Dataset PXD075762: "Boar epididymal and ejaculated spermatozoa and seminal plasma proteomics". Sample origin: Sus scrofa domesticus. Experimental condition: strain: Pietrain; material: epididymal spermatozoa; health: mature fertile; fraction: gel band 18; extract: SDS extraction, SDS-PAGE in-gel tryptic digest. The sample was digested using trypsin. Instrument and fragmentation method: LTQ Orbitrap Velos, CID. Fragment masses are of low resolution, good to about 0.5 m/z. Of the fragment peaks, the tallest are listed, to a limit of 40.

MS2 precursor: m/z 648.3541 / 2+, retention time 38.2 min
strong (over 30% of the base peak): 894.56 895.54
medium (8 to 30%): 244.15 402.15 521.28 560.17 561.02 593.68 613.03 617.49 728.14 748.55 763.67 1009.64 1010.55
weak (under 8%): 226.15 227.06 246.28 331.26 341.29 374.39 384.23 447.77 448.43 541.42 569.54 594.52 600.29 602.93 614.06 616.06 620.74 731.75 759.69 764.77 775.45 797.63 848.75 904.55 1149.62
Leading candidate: ASQDPYIFKVK
Assignment confidence: near certain
Modified residues: none | Molecular formula: C61H94N14O17 | Precursor error: +1.2 ppm | Intensity explained: 63% | Observed mass: 1294.694 Da
Peaks accounted for: 246.28 y2; 374.39 y3; 384.23 b4-H2O; 402.15 b4; 447.77 y7++; 521.28 y4; 569.54 y9++; 613.03 y10++; 617.49 y5-NH3; 775.45 b7; 797.63 y6; 894.56 y7; 895.54 y7 iso1; 904.55 b8-H2O; 1009.64 y8; 1010.55 y8 iso1; 1149.62 b10